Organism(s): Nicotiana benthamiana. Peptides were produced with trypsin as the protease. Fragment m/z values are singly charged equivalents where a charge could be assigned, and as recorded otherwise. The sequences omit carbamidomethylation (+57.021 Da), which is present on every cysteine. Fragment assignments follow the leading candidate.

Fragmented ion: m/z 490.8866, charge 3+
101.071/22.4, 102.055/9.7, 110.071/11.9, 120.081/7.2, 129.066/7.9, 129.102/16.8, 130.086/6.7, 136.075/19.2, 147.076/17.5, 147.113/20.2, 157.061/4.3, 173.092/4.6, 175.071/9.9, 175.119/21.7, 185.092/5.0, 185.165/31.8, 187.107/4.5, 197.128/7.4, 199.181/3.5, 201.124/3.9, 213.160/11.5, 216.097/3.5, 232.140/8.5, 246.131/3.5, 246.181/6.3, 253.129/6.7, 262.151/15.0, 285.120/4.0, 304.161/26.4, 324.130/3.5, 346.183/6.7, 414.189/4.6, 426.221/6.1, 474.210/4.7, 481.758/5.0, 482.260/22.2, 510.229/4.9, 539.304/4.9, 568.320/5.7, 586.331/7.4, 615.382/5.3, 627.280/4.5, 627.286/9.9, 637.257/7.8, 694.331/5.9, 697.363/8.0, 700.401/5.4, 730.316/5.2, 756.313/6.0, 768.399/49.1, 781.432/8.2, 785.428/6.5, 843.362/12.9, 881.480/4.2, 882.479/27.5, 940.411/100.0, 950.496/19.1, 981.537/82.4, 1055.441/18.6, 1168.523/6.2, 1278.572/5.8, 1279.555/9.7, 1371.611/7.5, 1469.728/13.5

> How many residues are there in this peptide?
Peptide length = 13 residues.

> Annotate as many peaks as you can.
[(101.071, "Imm-Q"), (102.055, "Imm-E"), (110.071, "Imm-H"), (147.076, "a2"), (157.061, "b2-H2O"), (175.071, "b2"), (175.119, "y1"), (285.120, "b3-H2O"), (304.161, "y2"), (324.130, "HAD internal"), (627.286, "y5"), (637.257, "PSEHAD internal"), (843.362, "y7"), (940.411, "y8"), (1055.441, "y9"), (1168.523, "y10"), (1278.572, "y11-H2O"), (1279.555, "y11-NH3")]

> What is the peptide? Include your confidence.
1. SSQLDPSEHADER (near certain)